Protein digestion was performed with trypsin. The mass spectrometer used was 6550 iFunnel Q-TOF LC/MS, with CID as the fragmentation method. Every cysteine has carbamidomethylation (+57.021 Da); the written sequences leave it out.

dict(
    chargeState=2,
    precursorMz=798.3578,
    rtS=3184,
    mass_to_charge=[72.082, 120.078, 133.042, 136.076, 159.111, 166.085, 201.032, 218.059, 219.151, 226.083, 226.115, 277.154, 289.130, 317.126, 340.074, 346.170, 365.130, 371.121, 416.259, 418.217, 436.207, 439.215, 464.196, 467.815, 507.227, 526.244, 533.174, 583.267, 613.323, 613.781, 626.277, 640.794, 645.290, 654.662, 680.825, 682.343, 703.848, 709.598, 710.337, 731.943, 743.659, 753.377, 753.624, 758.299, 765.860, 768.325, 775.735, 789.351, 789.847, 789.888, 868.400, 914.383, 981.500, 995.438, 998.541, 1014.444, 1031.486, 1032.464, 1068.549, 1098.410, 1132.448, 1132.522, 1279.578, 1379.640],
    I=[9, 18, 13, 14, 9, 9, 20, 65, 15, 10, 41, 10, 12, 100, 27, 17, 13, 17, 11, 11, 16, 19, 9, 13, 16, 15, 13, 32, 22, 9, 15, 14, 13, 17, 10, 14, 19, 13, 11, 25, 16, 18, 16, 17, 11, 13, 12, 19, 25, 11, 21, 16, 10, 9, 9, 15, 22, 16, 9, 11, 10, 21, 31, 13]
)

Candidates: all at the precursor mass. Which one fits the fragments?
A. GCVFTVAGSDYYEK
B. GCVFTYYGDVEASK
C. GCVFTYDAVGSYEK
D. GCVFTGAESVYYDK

C.

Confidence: almost certain
Peak annotations: 439.215 [y3+], 526.244 [y4+], 583.267 [y5+], 682.343 [y6+], 753.377 [y7+], 868.400 [y8+], 1031.486 [y9+], 1132.522 [y10+], 1279.578 [y11+], 218.059 [b2+], 317.126 [b3+], 464.196 [b4+], 914.383 [b8+], 1014.444 [y9-NH3+], 507.227 [y9-H2O++], 680.825 [y12-H2O++], 995.438 [b9-H2O+], 289.130 [a3+], 789.351 [precursor-H2O++], 789.847 [precursor-NH3++], 72.082 [V immonium], 133.042 [C(cam) immonium], 136.076 [Y immonium]